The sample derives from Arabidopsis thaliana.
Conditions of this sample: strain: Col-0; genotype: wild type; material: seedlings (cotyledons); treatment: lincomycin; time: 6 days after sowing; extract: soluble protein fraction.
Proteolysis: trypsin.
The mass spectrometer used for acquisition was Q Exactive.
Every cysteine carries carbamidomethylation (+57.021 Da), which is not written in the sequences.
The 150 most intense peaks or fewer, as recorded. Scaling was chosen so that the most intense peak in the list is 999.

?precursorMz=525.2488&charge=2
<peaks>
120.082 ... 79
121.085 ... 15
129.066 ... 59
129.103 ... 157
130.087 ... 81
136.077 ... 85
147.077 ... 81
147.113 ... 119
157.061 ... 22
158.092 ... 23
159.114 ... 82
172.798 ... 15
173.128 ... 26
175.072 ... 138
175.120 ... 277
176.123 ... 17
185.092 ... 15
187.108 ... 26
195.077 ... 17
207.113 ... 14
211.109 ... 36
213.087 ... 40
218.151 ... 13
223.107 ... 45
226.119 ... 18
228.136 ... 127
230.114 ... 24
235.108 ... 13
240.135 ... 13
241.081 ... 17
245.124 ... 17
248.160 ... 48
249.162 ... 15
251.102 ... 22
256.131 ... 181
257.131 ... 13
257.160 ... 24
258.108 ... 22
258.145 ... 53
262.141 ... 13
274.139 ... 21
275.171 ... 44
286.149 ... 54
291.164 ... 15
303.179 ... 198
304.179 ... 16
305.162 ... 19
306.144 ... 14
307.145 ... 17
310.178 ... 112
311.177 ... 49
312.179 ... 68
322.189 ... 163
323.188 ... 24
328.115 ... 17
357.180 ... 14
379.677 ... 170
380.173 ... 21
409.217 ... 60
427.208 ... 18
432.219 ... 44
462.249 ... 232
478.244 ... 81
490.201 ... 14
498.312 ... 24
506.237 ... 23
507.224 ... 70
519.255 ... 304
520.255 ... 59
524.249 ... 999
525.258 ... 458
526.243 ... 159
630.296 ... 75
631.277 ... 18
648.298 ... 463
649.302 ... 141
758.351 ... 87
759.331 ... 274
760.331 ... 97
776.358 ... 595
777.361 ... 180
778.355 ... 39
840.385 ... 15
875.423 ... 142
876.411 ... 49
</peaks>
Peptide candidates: {"SSVQESEQR": "very strong"}
Modified residues: none
Matched intensity: 50%
Bond coverage: 7 of 8
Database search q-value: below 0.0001
Measured neutral mass: 1048.483 Da
Residues whose order the peaks leave open: none
Ion assignments:
| m/z | ion |
|---|---|
| 175.12 | y(1) |
| 303.18 | y(2) |
| 432.22 | y(3) |
| 519.26 | y(4) |
| 648.30 | y(5) |
| 776.36 | y(6) |
| 875.42 | y(7) |
| 175.07 | b(2) |
| 274.14 | b(3) |
| 158.09 | y(1)-NH3 |
| 286.15 | y(2)-NH3 |
| 631.28 | y(5)-NH3 |
| 758.35 | y(6)-H2O |
| 759.33 | y(6)-NH3 |
| 379.68 | y(6)-H2O++ |
| 380.17 | y(6)-NH3++ |
| 157.06 | b(2)-H2O |
| 256.13 | b(3)-H2O |
| 147.08 | a(2) |
| 159.11 | internal SV-CO |
| 187.11 | internal SV |
| 228.14 | internal VQ |
| 230.11 | internal QE-CO |
| 258.11 | internal QE |
| 357.18 | internal VQE |
| 176.12 | y(1) M+1 |
| 304.18 | y(2) M+1 |
| 520.26 | y(4) M+1 |
| 649.30 | y(5) M+1 |
| 760.33 | y(6)-NH3 M+1 |
| 777.36 | y(6) M+1 |